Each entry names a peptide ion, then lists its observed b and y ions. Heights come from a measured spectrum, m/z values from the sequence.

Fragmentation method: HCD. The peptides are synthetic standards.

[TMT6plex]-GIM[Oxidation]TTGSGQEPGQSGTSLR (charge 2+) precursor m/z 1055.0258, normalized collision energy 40
(175.12 32) "y1"
(287.19 57) "b1"
(288.20 10) "y2"
(375.24 9) "y3"
(400.28 39) "b2"
(476.28 3) "y4"
(533.30 11) "y5"
(547.31 5) "b3"
(620.34 12) "y6"
(648.36 2) "b4"
(748.39 4) "y7"
(749.41 4) "b5"
(805.42 5) "y8"
(806.43 3) "b6"
(893.46 2) "b7"
(902.47 100) "y9"
(950.48 1) "b8"
(1031.51 8) "y10"
(1078.54 4) "b9"
(1159.57 5) "y11"
(1207.58 5) "b10"
(1216.59 15) "y12"
(1303.62 8) "y13"
(1304.64 3) "b11"
(1360.65 29) "y14"
(1361.66 13) "b12"
(1461.69 28) "y15"
(1562.74 11) "y16"

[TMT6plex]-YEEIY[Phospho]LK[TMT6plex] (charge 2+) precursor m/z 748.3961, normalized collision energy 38
(376.28 100) "y1"
(393.23 56) "b1"
(423.24 2) "y4²⁺"
(489.36 34) "y2"
(522.28 55) "b2"
(651.32 71) "b3"
(732.39 33) "y3"
(764.40 44) "b4"
(845.47 24) "y4"
(974.52 3) "y5"
(1007.43 25) "b5"
(1103.56 8) "y6"
(1120.52 14) "b6"

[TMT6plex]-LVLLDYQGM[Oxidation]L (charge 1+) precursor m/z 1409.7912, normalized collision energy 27
(343.25 11) "b1"
(442.32 27) "b2"
(555.41 34) "b3"
(627.28 2) "y5"
(668.49 45) "b4"
(783.52 100) "b5"
(855.39 3) "y7"
(946.58 47) "b6"
(968.48 5) "y8"
(1067.54 3) "y9"
(1074.64 62) "b7"
(1131.66 21) "b8"
(1278.70 19) "b9"

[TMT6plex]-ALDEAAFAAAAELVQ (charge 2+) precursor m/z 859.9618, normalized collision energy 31
(147.08 69) "y1"
(246.14 75) "y2"
(359.23 12) "y3"
(529.32 19) "b3"
(658.36 6) "b4"
(729.40 25) "b5"
(800.44 100) "b6"
(947.50 62) "b7"
(1018.54 62) "b8"
(1089.58 62) "b9"
(1160.61 50) "b10"
(1231.65 19) "b11"
(1360.69 37) "b12"
(1473.78 12) "b13"

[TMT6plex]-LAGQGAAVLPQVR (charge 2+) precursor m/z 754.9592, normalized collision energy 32
(175.12 50) "y1"
(343.25 100) "b1"
(414.29 50) "b2"
(499.30 50) "y4"
(727.43 50) "b6"
(897.54 100) "b8"
(1010.62 100) "b9"
(1095.63 50) "y11"
(1166.66 100) "y12"

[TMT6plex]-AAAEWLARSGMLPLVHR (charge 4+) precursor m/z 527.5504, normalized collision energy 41
(156.59 3) "y2²⁺"
(175.12 100) "y1"
(206.13 3) "y3²⁺"
(301.21 41) "b1"
(311.20 15) "y5²⁺"
(312.18 27) "y2"
(372.24 27) "b2"
(411.25 77) "y3"
(443.28 33) "b3"
(461.77 2) "y8²⁺"
(524.33 63) "y4"
(549.82 20) "b8²⁺"
(572.32 65) "b4"
(593.33 12) "b9²⁺"
(618.85 4) "y11²⁺"
(621.38 91) "y5"
(621.84 76) "b10²⁺"
(675.40 6) "y12²⁺"
(687.36 52) "b11²⁺"
(734.47 4) "y6"
(743.91 6) "b12²⁺"
(758.40 33) "b5"
(871.49 19) "b6"
(898.51 6) "b15²⁺"
(942.52 9) "b7"
(1009.56 4) "y9"
(1242.68 4) "b10"
(1373.72 3) "b11"

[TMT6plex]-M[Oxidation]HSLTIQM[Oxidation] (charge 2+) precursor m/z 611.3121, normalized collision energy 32
(166.05 63) "y1"
(294.11 53) "y2"
(357.69 22) "b4²⁺"
(377.21 8) "b1"
(407.20 12) "y3"
(408.22 93) "b5²⁺"
(464.76 25) "b6²⁺"
(508.24 3) "y4"
(514.26 18) "b2"
(528.79 32) "b7²⁺"
(601.30 25) "b3"
(714.38 45) "b4"
(815.43 100) "b5"
(928.51 68) "b6"
(1056.57 18) "b7"

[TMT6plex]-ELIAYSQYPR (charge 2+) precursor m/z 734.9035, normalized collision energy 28
(175.12 15) "y1"
(272.17 32) "y2"
(359.21 100) "b1"
(435.24 12) "y3"
(472.30 70) "b2"
(563.29 8) "y4"
(585.38 63) "b3"
(650.33 21) "y5"
(656.42 57) "b4"
(813.39 27) "y6"
(819.48 26) "b5"
(884.43 55) "y7"
(906.51 16) "b6"
(997.51 31) "y8"
(1034.57 23) "b7"
(1110.59 35) "y9"
(1197.64 20) "b8"

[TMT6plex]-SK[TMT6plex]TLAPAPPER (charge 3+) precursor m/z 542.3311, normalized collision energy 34
(175.12 61) "y1"
(249.64 6) "y4²⁺"
(317.20 3) "b1"
(333.68 6) "y6²⁺"
(337.73 10) "b2²⁺"
(388.26 19) "b3²⁺"
(444.80 58) "b4²⁺"
(480.32 100) "b5²⁺"
(498.27 23) "y4"
(528.84 10) "b6²⁺"
(564.36 81) "b7²⁺"
(569.30 6) "y5"
(654.90 3) "y10²⁺"
(666.36 45) "y6"
(725.94 13) "b10²⁺"
(737.39 13) "y7"
(850.48 3) "y8"
(959.63 6) "b5"

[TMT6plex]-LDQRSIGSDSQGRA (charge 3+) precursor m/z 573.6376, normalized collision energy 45
(246.16 4) "y2"
(303.18 8) "y3"
(343.25 23) "b1"
(371.72 8) "b4²⁺"
(415.24 5) "b5²⁺"
(431.24 5) "y4"
(458.28 100) "b2"
(500.29 3) "b7²⁺"
(518.27 51) "y5"
(543.81 4) "b8²⁺"
(586.34 12) "b3"
(601.32 36) "b9²⁺"
(631.32 12) "y12²⁺"
(633.30 5) "y6"
(644.84 6) "b10²⁺"
(720.33 5) "y7"
(737.38 5) "b12²⁺"
(777.35 27) "y8"
(890.43 6) "y9"
(977.46 10) "y10"

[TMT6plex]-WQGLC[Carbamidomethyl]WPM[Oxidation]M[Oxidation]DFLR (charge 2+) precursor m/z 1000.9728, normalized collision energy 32
(175.12 25) "y1"
(416.25 50) "b1"
(435.27 75) "y3"
(544.31 50) "b2"
(601.33 25) "b3"
(714.41 42) "b4"
(874.44 67) "b5"
(941.42 17) "y7"
(1060.52 100) "b6"
(1287.53 8) "y9"
(1457.64 33) "y11"
(1566.67 8) "b10"
(1585.70 8) "y12"

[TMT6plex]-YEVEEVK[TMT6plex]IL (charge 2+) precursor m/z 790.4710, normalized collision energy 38
(393.23 51) "b1"
(522.28 78) "b2"
(594.36 1) "y8²⁺"
(602.44 40) "y3"
(621.34 29) "b3"
(668.38 100) "b7²⁺"
(701.51 24) "y4"
(724.92 39) "b8²⁺"
(750.39 32) "b4"
(830.55 18) "y5"
(879.43 50) "b5"
(959.60 17) "y6"
(978.50 32) "b6"
(1058.67 15) "y7"
(1187.71 14) "y8"